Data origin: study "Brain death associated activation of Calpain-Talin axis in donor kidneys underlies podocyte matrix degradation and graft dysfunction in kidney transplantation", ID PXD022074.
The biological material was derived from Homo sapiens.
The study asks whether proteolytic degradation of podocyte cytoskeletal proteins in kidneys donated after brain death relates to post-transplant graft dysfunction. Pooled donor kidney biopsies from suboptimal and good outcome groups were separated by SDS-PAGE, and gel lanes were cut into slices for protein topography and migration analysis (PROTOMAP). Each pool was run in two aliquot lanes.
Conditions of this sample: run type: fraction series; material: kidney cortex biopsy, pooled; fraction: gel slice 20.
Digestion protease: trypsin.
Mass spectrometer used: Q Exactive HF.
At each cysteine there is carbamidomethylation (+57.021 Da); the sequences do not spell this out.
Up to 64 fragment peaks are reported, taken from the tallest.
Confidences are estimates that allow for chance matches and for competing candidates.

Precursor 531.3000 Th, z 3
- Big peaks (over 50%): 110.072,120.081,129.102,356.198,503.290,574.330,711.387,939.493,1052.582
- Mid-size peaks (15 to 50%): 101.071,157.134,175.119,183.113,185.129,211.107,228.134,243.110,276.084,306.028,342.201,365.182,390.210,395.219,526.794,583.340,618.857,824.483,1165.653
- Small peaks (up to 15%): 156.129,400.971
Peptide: LNQALLDLHALGSAR
ID confidence: very strong, 99%
Competing matches: n/a
Mods: none
Molecular formula: C69H118N22O21
Precursor mass error: -3.8 ppm
Matched intensity: 76%
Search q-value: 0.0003
Protein: Ferritin light chain (FTL, P02792)
Species: Homo sapiens
Identified fragments: 101.071 [immonium Q], 110.072 [immonium H], 157.134 [internal-AL-28], 175.119 [y1], 185.129 [internal-AL], 211.107 [b2-17], 228.134 [b2], 243.110 [internal-NQ], 342.201 [internal-LLD], 356.198 [b3], 390.210 [y4], 503.290 [y5], 526.794 [y10^2+], 574.330 [y6], 583.340 [y11^2+], 618.857 [y12^2+], 711.387 [y7], 824.483 [y8], 939.493 [y9], 1052.582 [y10], 1165.653 [y11]